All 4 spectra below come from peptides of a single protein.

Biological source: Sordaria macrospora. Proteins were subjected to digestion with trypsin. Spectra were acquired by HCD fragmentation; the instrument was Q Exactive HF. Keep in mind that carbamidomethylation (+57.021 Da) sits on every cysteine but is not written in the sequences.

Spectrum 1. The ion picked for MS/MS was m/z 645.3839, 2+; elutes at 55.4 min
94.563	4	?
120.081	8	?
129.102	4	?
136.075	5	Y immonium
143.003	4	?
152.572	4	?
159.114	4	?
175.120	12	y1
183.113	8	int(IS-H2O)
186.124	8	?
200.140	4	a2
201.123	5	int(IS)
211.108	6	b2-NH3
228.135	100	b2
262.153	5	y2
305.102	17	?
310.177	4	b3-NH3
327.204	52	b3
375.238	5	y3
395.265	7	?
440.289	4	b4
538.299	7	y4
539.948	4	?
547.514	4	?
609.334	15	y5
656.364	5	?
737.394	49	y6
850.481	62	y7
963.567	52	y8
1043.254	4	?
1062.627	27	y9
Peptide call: INVLLQAYISR
Confidence: almost certain, 99%
Also possible: none in contention

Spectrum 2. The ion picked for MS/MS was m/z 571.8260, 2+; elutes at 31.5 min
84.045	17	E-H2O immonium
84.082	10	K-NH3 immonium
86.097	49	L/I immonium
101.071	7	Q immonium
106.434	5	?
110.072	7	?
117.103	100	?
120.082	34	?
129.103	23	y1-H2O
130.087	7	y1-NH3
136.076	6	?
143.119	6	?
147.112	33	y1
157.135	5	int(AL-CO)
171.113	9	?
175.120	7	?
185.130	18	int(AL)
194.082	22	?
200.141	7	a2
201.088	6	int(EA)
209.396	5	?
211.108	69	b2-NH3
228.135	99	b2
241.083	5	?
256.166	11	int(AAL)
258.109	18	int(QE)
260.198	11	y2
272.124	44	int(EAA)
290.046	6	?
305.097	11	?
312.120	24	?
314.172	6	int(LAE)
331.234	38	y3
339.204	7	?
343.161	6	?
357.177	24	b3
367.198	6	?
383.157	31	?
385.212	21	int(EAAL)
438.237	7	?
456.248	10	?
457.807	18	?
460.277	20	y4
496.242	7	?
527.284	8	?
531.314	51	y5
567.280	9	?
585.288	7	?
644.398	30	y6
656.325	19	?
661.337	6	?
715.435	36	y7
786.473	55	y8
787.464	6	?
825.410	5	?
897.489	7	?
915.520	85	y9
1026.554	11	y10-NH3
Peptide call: VQEAALAEALK
Confidence: almost certain, 99%
Also possible: none in contention

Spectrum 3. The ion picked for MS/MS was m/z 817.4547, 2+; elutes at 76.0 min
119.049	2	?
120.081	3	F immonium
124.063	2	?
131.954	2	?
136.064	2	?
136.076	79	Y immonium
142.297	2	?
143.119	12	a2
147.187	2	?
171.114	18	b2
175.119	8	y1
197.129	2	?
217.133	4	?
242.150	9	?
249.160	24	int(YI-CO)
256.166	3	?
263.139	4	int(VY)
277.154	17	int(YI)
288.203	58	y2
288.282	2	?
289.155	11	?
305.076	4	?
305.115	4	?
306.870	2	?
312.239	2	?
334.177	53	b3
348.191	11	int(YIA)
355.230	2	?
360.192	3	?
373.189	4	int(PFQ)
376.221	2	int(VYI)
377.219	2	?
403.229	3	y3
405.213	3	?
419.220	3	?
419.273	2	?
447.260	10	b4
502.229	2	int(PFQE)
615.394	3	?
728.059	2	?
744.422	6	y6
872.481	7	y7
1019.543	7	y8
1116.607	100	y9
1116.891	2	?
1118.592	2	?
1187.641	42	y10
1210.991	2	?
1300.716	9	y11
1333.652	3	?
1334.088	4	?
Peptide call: AVYIAPFQELVDLR
Confidence: almost certain, 99%
Also possible: none in contention

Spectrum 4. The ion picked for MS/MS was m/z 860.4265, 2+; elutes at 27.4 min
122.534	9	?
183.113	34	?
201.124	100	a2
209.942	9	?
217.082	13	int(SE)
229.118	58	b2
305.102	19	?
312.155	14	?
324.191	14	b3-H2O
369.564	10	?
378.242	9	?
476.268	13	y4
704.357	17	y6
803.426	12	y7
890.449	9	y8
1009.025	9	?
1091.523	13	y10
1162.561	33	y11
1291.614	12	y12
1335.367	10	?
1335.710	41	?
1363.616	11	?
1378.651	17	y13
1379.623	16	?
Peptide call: EVLSEASNSVNNTDLK
Confidence: almost certain, 99%
Also possible: none in contention

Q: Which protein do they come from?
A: RNA helicase (SMACR_04342, A0A8S9A3V3).